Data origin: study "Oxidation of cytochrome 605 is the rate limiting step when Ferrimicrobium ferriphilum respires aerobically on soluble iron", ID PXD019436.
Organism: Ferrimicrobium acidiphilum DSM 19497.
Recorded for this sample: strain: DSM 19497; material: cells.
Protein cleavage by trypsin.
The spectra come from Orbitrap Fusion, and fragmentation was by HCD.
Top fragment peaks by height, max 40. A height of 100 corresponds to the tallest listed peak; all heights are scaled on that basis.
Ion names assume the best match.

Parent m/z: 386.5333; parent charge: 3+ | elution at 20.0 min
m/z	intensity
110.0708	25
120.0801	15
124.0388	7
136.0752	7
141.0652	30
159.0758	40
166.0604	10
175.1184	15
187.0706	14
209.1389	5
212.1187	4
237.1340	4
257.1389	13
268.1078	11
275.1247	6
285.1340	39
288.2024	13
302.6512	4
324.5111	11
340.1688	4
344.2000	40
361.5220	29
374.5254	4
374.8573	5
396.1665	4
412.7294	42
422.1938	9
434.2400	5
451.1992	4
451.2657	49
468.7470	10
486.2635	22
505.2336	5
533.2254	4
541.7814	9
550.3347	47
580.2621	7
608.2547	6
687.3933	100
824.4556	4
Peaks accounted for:
687.3933,y_5
451.2657,y_3
550.3347,y_4
412.7294,y_6(2+)
159.0758,a_2
344.2000,y_5(2+)
285.1340,FH internal
110.0708,Imm-H
486.2635,y_7(2+)
120.0801,Imm-F
175.1184,y_1
187.0706,b_2
257.1389,FH-28 internal
288.2024,y_2
324.5111,y_7(3+)
541.7814,y_8-18(2+)
422.1938,FHH internal
580.2621,a_5
136.0752,Imm-Y
608.2547,b_5
275.1247,HH internal
209.1389,HV-28 internal
434.2400,y_3-17
237.1340,HV internal
824.4556,y_6
Top candidate: GEFHHVYLR
Reliability: 99%
Other candidates: -
Modified residues: none
Formula: C54H76N16O13
Error: +0.3 ppm
Matched intensity: 80%
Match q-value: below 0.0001
Stretches of unproven order: G1-E2